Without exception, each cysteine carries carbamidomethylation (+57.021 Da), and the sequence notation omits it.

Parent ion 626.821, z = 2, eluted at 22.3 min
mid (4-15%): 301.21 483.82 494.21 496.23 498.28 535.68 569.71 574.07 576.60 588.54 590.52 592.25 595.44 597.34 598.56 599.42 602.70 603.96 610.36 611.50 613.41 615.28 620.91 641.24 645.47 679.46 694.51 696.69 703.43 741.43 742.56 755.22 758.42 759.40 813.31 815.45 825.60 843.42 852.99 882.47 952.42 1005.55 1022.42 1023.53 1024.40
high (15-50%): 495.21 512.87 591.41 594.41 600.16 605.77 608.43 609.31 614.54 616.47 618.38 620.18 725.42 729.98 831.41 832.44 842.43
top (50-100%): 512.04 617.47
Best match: (pyro)-QAEVTFVGHPGK 99%
Calculated monoisotopic mass: 1251.6248 Da
Intensity explained: 38%
Bonds covered: 7 of 11
Order not shown by the fragments: Q1-A2, E3-V4, P10-K12
Assignments:
mz,ion
301.21,y3
594.41,y6
741.43,y7
842.43,y8
535.68,y10++
512.04,b5
758.42,b7
815.45,b8
952.42,b9
494.21,b5-H2O
641.24,b6-H2O
495.21,y5 or b5-NH3
617.47,p-H2O++
512.87,b5 13C
843.42,y8 13C

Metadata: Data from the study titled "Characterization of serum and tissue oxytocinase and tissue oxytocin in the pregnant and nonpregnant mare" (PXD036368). Sample species: Equus caballus. Digestion of the proteins employed trypsin. The instrument was Orbitrap Fusion. Fragment m/z values are accurate only to about 0.5.